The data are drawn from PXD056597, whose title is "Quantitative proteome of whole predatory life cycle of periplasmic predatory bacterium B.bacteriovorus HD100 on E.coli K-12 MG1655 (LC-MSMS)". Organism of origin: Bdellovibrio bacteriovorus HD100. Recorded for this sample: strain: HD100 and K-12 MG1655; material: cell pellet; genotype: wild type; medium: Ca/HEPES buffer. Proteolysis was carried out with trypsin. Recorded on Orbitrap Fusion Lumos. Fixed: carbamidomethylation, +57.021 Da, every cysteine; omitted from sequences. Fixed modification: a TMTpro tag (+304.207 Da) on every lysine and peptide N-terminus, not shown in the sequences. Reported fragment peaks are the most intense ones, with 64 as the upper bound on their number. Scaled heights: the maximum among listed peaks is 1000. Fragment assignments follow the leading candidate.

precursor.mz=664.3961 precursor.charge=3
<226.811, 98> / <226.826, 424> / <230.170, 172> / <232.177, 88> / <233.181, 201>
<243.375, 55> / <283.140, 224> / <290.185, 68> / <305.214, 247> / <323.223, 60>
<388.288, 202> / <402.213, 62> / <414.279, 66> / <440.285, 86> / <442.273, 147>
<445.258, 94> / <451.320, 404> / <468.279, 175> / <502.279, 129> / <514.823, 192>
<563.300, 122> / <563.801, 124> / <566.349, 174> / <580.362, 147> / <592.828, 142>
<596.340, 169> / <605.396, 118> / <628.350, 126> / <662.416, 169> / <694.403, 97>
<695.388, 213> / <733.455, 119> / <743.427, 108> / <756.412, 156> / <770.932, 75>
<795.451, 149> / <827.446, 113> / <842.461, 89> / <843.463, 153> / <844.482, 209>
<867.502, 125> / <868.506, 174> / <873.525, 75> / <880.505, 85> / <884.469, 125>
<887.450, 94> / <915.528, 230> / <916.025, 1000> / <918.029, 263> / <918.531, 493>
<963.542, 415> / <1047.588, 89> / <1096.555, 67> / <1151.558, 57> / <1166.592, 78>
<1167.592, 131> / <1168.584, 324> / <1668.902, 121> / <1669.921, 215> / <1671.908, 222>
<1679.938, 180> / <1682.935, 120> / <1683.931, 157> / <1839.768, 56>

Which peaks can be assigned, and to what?
305.214	intact tag
440.285	a1
451.320	y1
468.279	b1
514.823	b3^2
580.362	y2
596.340	b2
694.403	y3
770.932	b8^2
795.451	y4
963.542	y6

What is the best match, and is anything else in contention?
{"YQKPATNEK": "high, 99%"}

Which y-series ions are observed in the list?
y1, y2, y3, y4 and y6.

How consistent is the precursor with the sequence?
m/z calculated: 664.3962. Resulting error: -0.2 ppm.

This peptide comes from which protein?
VWFA domain-containing protein (Bd3132, Q6MIM2), residues 213 to 221.

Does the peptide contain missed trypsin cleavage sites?
Missed cleavages: none.